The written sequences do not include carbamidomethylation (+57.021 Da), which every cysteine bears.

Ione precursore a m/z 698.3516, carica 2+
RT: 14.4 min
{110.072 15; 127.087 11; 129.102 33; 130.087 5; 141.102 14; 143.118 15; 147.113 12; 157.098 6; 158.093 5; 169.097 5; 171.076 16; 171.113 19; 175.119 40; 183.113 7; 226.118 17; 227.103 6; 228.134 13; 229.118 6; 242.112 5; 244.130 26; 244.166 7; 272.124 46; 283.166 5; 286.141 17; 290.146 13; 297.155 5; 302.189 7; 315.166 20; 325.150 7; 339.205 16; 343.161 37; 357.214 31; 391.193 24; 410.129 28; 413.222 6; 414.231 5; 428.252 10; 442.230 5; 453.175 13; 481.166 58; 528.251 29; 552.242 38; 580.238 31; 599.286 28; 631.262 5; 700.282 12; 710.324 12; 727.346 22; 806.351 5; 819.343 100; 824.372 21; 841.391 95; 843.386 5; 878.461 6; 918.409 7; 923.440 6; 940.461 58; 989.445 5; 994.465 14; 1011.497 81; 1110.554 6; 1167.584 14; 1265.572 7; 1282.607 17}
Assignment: LN[Deamidated]GVAVNQAHTRD
Confidence in the match: 99%
Modified residues: deamidation on N2 | Calculated monoisotopic mass: 1394.6902 Da | Precursor mass error: -1.1 ppm | Share of listed intensity explained: 46% | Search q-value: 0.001 | Protein: 40S ribosomal protein S17 (PTTT1_LOCUS51607, A0A8J9X8E5) | Precursor neutral mass: 1394.689 Da
Matched peaks: {"841.391": "y7", "1011.497": "y9", "940.461": "y8", "272.124": "internal-N[Deamidated]GV", "343.161": "internal-N[Deamidated]GVA", "528.251": "y4", "599.286": "y5", "391.193": "y3", "727.346": "y6", "824.372": "y7-NH3", "1282.607": "y12", "286.141": "b3", "110.072": "H immonium", "994.465": "y9-NH3", "1167.584": "y11", "290.146": "y2", "228.134": "internal-GVA", "710.324": "y6-NH3", "1265.572": "y12-NH3", "1110.554": "y10", "923.440": "y8-NH3", "229.118": "b2"}

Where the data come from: The sample was obtained from Phaeodactylum tricornutum. Sample details: strain: Pt1 CCMP2561; material: cells; time: 7 days. Cleavage enzyme: trypsin. Acquired on Q Exactive HF with HCD.